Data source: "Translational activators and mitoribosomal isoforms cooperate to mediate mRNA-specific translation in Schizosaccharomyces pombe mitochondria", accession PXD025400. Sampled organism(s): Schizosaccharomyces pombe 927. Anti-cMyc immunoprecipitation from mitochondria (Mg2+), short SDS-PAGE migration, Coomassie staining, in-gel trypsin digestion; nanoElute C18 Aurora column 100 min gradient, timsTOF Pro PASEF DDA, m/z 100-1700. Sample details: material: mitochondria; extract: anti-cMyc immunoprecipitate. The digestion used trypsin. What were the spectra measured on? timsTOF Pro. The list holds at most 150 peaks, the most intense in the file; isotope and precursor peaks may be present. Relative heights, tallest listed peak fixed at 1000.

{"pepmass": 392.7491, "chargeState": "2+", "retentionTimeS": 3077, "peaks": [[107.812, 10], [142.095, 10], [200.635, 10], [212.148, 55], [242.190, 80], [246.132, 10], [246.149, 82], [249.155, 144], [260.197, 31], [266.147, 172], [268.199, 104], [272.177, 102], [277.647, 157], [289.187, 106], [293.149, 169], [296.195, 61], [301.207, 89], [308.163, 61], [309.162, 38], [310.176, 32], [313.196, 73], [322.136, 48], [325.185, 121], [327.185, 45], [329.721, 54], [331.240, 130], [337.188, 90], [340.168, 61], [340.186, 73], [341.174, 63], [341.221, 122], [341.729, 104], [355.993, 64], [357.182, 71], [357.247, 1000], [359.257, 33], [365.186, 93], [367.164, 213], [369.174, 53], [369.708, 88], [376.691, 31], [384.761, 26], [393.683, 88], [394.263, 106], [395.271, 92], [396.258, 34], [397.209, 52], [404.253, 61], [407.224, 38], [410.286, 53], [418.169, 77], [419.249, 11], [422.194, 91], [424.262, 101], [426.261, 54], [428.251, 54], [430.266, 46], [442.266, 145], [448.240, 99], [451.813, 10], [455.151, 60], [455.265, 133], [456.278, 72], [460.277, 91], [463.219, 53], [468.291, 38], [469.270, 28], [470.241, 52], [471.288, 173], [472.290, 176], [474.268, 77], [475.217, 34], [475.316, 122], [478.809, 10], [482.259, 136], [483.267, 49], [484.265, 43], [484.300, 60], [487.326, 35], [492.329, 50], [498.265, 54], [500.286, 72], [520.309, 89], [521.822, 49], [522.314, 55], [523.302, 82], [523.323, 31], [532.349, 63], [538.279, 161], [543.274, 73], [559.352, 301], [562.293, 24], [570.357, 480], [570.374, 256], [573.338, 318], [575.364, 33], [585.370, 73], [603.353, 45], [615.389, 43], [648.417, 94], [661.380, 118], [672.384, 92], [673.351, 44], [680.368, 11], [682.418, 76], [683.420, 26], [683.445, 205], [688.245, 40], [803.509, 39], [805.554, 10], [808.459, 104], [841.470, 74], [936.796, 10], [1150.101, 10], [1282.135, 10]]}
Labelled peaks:
260.197,y2
357.247,y3
471.288,y4
570.357,y5
683.445,y6
428.251,b4
296.195,b3-H2O
325.185,int NPL
Possible peptides: {"TLVNPLK": "99%"}
Chemical formula: C36H65N9O10
Theoretical neutral mass: 783.4854 Da
Mass error: -2.3 ppm
Backbone bonds with an ion: 5 of 6
Protein match: Long-chain-fatty-acid--CoA ligase 1 (lcf1, O60135)
Location: 181-187